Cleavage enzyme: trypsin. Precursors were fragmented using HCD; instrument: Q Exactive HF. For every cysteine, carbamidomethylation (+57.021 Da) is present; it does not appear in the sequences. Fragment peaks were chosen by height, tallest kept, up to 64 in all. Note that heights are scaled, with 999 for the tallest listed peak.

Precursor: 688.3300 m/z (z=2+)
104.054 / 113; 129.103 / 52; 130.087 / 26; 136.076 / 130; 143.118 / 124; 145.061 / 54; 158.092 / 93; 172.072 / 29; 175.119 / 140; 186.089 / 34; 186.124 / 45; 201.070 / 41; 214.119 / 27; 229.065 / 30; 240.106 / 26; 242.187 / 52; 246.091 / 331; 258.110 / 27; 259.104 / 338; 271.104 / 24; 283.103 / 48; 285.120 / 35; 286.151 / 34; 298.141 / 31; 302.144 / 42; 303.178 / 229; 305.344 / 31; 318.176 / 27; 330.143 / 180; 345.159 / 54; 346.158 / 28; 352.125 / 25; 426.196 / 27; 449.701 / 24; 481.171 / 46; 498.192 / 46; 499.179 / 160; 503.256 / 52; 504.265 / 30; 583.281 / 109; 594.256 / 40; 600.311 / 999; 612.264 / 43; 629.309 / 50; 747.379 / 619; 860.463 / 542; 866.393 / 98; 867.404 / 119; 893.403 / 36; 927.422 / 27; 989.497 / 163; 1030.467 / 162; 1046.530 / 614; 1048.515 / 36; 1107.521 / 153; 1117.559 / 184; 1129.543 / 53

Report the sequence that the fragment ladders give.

The neutral mass calculated from the precursor m/z 688.3300 and charge 2+ is 1374.645 Da.

y ladder, starting at 19.018 for water plus a proton, read from the C-terminus:
y1 175.119: +156.101 = R
y2 303.178: +128.059 = Q
y4 503.256: +200.078 = possibly A + E
y5 600.311: +97.055 = P
y6 747.379: +147.068 = F
y7 860.463: +113.084 = L/I
y8 989.497: +129.034 = E
y9 1046.530: +57.033 = G
y10 1117.559: +71.029 = A
Between the last y ion and the whole peptide (MH+): 258.09 = possibly E + E

b fragments, read from the N-terminus, starting with one proton (1.007):
b2 145.061: +144.054 = possibly G + S
b3 259.104: +114.043 = N
b4 330.143: +71.039 = A

Result: <144.054>NAGELFP<200.078>QR, incomplete where a mass is shown. Leu and Ile weigh the same, so both are written L.

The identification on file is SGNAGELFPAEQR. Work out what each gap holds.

The gap of 144.054 is SG, calculated 144.053.
The gap of 200.078 is AE, calculated 200.080.
Its calculated mass is 1374.653 Da, and the precursor gives 1374.645.

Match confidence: fairly confident
Peak identities: 175.119 y1 | 303.178 y2 | 503.256 y4 | 600.311 y5 | 747.379 y6 | 860.463 y7 | 989.497 y8 | 1046.530 y9 | 1117.559 y10 | 145.061 b2 | 259.104 b3 | 330.143 b4 | 158.092 y1-NH3 | 286.151 y2-NH3 | 583.281 y5-NH3 | 498.192 b6-H2O | 499.179 b6-NH3 | 612.264 b7-NH3 | 927.422 b10-NH3 | 302.144 a4 | 172.072 internal GN | 186.089 internal NA | 258.110 internal EQ | 298.141 internal PAE | 426.196 internal PAEQ